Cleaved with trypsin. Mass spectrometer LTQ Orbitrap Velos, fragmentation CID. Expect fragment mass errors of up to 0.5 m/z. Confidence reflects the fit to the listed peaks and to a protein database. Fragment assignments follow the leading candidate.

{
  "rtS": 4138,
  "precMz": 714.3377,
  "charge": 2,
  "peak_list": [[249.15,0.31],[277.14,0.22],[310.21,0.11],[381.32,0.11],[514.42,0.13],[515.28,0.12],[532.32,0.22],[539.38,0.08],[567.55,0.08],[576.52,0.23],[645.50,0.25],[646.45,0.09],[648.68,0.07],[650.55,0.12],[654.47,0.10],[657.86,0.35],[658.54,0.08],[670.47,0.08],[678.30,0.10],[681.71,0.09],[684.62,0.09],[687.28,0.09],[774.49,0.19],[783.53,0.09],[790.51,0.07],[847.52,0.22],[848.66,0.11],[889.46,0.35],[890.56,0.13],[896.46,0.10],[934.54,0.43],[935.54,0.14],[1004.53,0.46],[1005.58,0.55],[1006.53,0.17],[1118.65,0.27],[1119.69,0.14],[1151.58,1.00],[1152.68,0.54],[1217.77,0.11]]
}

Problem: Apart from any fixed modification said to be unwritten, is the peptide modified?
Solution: The answer is no.

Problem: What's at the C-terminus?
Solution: Lysine, symbol K.

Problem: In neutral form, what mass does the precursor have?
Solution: 1426.661 Da, i.e. (m/z − 1.00728) × 2.

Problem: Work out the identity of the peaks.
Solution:
y4 532.32
y5 645.50
y6 774.49
y7 889.46
y8 1004.53
y9 1151.58
y9^2 576.52
b2 277.14
b4 539.38
b5 654.47
b6 783.53
b7 896.46
y4-H2O 514.42
y9-H2O^2 567.55
a2 249.15
y5 isotope 646.45
y7 isotope 890.56

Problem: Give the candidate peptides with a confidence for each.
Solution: YLFDDEIQQEK - almost certain

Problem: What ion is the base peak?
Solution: m/z 1151.58 is y9: the last 9 residues (FDDEIQQEK), charge 1+.

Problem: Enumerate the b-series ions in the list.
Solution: b2, b4, b5, b6 and b7.

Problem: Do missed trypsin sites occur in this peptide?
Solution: No.

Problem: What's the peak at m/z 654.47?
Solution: mz=654.47; ion=b5; description=the first 5 residues (YLFDD), charge 1+